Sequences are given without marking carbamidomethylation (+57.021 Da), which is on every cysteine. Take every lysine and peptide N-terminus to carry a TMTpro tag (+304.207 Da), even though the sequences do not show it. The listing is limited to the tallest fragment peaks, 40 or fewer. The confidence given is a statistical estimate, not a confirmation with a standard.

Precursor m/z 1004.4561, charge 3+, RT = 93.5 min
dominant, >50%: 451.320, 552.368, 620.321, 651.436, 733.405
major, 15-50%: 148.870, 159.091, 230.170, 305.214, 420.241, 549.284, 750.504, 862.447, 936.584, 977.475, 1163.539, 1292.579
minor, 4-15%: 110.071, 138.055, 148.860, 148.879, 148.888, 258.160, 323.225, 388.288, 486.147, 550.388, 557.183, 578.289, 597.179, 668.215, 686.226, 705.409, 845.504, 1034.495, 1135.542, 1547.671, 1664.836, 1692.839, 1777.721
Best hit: DEAIEDGEEGS[+79.9663]EDDAEWVVTK
Conf.: 99%
Runners-up: none
Modifications: phosphorylation on S11 | Precursor error: -0.0 ppm | Matched intensity: 79% | Bonds covered: 14 of 20 | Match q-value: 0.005 | Protein match: EH domain-containing protein 2 (Ehd2, Q8BH64) | Observed mass: 3010.346 Da | Specificity: one end was not made by the enzyme
Identified fragments: y1 = 451.32; y2 = 552.37; y3 = 651.44; y4 = 750.50; y5 = 936.58; b1 = 420.24; b2 = 549.28; b3 = 620.32; b4 = 733.41; b5 = 862.45; b6 = 977.48; b7 = 1034.50; b8 = 1163.54; b9 = 1292.58; b12-H3PO4 = 1547.67; b14-H3PO4 = 1777.72; a4 = 705.41; a8 = 1135.54; imm(W) = 159.09; tag ion = 305.21

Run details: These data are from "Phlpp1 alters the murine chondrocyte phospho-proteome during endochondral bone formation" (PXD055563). The sample comes from Mus musculus. Sample details: material: chondrocytes; extract: phosphopeptide enriched (Fe-NTA); fraction: 04. Protein cleavage by trypsin. Instrument for these spectra: Orbitrap Fusion Lumos.